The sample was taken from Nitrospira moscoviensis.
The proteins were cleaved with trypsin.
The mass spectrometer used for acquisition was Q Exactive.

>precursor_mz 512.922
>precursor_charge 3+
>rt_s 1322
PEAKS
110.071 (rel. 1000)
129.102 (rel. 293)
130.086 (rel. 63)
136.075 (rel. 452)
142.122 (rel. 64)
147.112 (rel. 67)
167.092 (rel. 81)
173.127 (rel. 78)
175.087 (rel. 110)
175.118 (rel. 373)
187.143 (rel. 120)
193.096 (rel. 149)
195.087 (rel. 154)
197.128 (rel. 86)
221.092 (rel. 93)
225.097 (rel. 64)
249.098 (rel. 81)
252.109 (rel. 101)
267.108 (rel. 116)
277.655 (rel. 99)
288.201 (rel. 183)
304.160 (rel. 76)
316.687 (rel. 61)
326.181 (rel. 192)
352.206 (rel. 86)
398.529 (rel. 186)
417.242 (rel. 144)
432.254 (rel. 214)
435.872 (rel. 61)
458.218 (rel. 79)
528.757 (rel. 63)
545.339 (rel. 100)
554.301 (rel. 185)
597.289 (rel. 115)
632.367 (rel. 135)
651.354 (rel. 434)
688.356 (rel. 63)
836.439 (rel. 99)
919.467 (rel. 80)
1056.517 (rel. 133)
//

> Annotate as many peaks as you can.
110.071 -> imm H, 136.075 -> imm Y, 167.092 -> int HG-CO, 175.118 -> y1, 187.143 -> a2, 193.096 -> int GY-CO, 195.087 -> int HG, 197.128 -> b2-H2O, 221.092 -> int GY, 249.098 -> int EH-H2O, 267.108 -> int EH, 277.655 -> y4++, 288.201 -> y2, 326.181 -> y5++, 398.529 -> y10+++, 417.242 -> y3, 528.757 -> y9++, 554.301 -> y4, 597.289 -> y10++, 651.354 -> y5, 836.439 -> y7, 1056.517 -> y9

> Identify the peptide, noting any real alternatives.
LTEHGYGQPHELR - near certain